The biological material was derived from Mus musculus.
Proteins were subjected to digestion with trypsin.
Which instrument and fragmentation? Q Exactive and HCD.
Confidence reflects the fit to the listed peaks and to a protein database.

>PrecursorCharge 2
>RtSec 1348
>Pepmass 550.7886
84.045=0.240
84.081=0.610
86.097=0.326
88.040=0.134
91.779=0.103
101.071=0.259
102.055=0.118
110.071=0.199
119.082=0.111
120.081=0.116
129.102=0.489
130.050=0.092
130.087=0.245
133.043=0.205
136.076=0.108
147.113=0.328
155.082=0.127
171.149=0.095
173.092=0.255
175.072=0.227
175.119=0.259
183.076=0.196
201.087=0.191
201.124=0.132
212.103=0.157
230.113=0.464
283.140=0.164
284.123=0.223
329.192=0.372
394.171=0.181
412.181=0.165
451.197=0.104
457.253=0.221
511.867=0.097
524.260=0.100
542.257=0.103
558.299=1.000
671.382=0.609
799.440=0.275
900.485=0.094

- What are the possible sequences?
  EATQITQGPR, very high, 99%

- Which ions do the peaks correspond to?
  84.045 (E-18 immonium), 86.097 (L/I immonium), 101.071 (Q immonium), 102.055 (a1), 155.082 (internal GP), 173.092 (a2), 175.119 (y1), 183.076 (b2-18), 201.087 (b2), 212.103 (internal TQ-18), 230.113 (internal TQ), 283.140 (internal QGP), 284.123 (b3-18), 329.192 (y3), 412.181 (b4-18), 457.253 (y4), 558.299 (y5), 671.382 (y6), 799.440 (y7), 900.485 (y8)

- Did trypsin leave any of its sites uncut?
  No site was missed.

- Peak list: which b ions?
  b2.